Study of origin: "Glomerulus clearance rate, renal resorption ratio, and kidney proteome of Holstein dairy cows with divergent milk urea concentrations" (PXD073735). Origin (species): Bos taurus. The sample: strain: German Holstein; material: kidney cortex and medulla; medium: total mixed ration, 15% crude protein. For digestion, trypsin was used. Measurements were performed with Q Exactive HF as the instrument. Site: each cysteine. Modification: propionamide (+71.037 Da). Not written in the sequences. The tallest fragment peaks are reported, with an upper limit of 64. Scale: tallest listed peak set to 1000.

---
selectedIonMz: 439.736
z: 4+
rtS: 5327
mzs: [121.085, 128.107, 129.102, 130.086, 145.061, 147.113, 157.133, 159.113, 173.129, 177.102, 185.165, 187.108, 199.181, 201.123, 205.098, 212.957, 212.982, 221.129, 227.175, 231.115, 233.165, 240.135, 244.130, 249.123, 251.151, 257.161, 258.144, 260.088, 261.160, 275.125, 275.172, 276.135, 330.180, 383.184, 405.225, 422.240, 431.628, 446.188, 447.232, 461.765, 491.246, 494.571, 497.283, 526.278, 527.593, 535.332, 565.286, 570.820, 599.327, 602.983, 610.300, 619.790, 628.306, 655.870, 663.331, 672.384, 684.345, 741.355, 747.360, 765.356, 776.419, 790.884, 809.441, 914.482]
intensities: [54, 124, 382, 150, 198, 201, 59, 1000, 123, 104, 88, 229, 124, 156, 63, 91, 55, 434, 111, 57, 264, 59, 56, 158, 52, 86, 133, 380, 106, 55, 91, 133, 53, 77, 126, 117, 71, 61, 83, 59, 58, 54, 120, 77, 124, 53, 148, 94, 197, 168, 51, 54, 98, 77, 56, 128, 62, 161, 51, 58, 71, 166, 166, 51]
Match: SVSGDLGFAIHHIFQK
ID confidence: secure, 99%
Lower-ranked matches: none
PTMs: none
Bond coverage: 11 of 15
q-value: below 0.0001
From protein: Acyl-coenzyme A oxidase (ACOX2, A0AAA9TCA5)
Organism: Bos taurus
Observed mass: 1754.915 Da
Interpreted peaks:
159.11 a2
129.10 y1-H2O
260.09 internal-SGD
187.11 b2
147.11 y1
599.33 y10^2+
809.44 y6
130.09 y1-NH3
276.14 internal-GFA
258.14 y2-NH3
672.38 y5
405.23 y6^2+
497.28 y8^2+
422.24 y3
570.82 y9^2+
275.17 y2
257.16 y2-H2O
526.28 internal-HIFQ
655.87 y11^2+
446.19 b5
461.77 y7^2+
244.13 internal-VSG